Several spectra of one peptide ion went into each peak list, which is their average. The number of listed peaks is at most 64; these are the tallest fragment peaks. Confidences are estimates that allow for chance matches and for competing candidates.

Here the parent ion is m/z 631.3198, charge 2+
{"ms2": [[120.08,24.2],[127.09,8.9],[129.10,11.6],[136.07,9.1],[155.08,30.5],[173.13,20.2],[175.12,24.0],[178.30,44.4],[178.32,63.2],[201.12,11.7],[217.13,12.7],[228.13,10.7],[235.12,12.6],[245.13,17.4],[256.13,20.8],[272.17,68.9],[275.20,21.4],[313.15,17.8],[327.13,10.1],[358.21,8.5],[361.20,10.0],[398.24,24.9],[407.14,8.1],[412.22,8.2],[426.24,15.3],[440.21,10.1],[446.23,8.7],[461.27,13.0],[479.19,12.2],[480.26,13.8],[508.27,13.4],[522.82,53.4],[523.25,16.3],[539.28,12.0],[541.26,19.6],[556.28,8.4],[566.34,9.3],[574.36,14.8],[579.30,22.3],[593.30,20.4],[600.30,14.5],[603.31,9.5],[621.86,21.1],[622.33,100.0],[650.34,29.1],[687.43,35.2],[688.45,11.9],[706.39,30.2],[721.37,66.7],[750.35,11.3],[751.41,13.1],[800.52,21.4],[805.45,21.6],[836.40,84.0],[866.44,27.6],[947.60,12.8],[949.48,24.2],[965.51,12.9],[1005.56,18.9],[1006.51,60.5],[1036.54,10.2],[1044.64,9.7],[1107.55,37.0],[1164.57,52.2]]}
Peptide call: PGTGLDAAAFWR
Estimated confidence: 99%
Theoretical neutral mass: 1260.6251 Da
Cleavages seen: 11 of 11
Source protein: Malate synthase G (glcB, P37330)
Position in protein: 26-37
Species: Escherichia coli
Annotated peaks: Imm-F = 120.08; a2 = 127.09; b2 = 155.08; y1 = 175.12; a3 = 228.13; b3 = 256.13; b4 = 313.15; y2 = 361.20; a5 = 398.24; b5 = 426.24; y3 = 508.27; b6-H2O = 523.25; b6 = 541.26; y4 = 579.30; y5 = 650.34; y6 = 721.37; y7 = 836.40; y8 = 949.48; y9 = 1006.51; y10 = 1107.55; y11 = 1164.57

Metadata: Organism(s): Escherichia coli. Fragmented using HCD.